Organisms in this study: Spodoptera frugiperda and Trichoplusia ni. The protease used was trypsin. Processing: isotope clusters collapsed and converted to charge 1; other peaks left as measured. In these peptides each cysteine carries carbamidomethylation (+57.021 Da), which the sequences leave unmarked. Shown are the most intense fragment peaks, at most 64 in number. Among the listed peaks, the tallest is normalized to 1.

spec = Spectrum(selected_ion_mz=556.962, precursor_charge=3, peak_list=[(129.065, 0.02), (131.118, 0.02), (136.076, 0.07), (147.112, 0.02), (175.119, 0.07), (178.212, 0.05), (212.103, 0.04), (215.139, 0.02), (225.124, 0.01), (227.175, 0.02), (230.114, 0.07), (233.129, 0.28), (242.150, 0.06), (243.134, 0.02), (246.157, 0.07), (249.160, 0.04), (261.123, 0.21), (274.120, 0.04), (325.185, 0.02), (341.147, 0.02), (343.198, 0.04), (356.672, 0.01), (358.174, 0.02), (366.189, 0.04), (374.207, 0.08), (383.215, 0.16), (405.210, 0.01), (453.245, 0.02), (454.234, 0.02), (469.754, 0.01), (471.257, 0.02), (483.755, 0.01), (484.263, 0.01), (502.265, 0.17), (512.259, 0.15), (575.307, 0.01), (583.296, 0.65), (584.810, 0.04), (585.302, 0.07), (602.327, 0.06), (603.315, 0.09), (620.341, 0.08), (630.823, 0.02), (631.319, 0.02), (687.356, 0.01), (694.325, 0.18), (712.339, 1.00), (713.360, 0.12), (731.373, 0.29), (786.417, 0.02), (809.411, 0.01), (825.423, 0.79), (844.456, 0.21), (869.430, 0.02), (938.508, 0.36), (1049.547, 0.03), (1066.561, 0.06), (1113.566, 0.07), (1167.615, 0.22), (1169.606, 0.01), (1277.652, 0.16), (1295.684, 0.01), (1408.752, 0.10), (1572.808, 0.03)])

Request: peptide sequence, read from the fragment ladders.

The 3+ precursor at m/z 556.962 corresponds to a neutral mass of 1667.864 Da.

Start at 19.018 (water plus a proton) and follow the y series from the C-terminus:
y1 175.119: +156.101 = R
y2 246.157: +71.038 = A
y3 383.215: +137.058 = H
y4 512.259: +129.044 = E
y5 583.296: +71.037 = A
y6 712.339: +129.043 = E
y7 825.423: +113.084 = L/I
y8 938.508: +113.085 = L/I
y9 1066.561: +128.053 = Q
y10 1167.615: +101.054 = T
y11 1295.684: +128.069 = Q
y12 1408.752: +113.068 = L/I
Gap between the last y ion and the whole peptide (MH+): 260.12 = a gap that could be L/I + M(+15.99), or P + Y

Starting from a proton (1.007), the b series reads from the N-terminus:
b2 261.123: +260.116 = a gap that could be L/I + M(+15.99), or P + Y
b3 374.207: +113.084 = L/I
b4 502.265: +128.058 = Q
b5 603.315: +101.050 = T
b6 731.373: +128.058 = Q
b7 844.456: +113.083 = L/I

Reading, N- to C-terminus: [260.116 Da]LQTQLLEAEHAR (unresolved stretches are given as masses). L stands for leucine or isoleucine, which have the same mass.

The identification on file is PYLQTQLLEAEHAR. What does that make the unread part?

260.116: PY, 260.116 by calculation
Calculated mass 1667.863 Da; observed 1667.864 Da.

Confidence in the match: almost certain
Ions assigned: imm Y (136.076), y1 (175.119), int. QT-H2O (212.103), int. LE-CO (215.139), int. LE-H2O (225.124), int. LL (227.175), int. QT (230.114), a2 (233.129), int. LQ (242.150), int. LE (243.134), y2 (246.157), b2 (261.123), int. LQT-H2O (325.185), int. LQT (343.198), y6(2+) (356.672), int. QTQ (358.174), y3-NH3 (366.189), b3 (374.207), y3 (383.215), int. YLQ (405.210), y8(2+) (469.754), int. LQTQ (471.257), b4-H2O (484.263), b4 (502.265), y4 (512.259), y10-H2O(2+) (575.307), y5 (583.296), b5-H2O (585.302), b5 (603.315), y6-H2O (694.325), y6 (712.339), b6-H2O (713.360), b6 (731.373), y13(2+) (786.417), y7 (825.423), b7 (844.456), y8 (938.508), y9-NH3 (1049.547), y9 (1066.561), y10 (1167.615), y11-H2O (1277.652), y11 (1295.684), y12 (1408.752)